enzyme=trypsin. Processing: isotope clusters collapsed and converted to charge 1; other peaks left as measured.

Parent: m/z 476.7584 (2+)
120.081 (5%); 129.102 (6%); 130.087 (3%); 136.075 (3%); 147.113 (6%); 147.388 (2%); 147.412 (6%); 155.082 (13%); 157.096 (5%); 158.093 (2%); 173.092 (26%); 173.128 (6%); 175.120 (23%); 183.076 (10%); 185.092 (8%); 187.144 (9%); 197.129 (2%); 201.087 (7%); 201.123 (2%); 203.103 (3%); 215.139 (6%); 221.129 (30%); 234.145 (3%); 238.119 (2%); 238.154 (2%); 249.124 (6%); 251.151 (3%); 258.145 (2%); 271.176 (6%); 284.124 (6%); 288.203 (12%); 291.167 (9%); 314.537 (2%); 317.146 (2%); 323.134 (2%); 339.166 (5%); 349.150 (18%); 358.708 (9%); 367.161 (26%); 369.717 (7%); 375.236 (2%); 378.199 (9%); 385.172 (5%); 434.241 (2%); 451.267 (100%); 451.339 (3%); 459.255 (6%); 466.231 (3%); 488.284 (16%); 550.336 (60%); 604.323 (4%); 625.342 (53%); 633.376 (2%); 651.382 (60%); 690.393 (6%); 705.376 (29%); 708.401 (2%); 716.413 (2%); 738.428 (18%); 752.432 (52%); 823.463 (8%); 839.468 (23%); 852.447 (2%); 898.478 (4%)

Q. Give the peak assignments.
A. 136.075 immonium Y, 158.093 y1-NH3, 173.092 a2, 173.128 int. TV-CO, 175.120 y1, 183.076 b2-H2O, 185.092 int. TT-H2O, 201.087 b2, 201.123 int. TV, 203.103 int. TT, 271.176 y2-NH3, 284.124 b3-H2O, 288.203 y2, 385.172 b4-H2O, 434.241 y3-NH3, 451.267 y3, 550.336 y4, 633.376 y5-H2O, 651.382 y5, 752.432 y6, 823.463 y7

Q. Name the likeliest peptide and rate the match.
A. EATTVYLR 0.99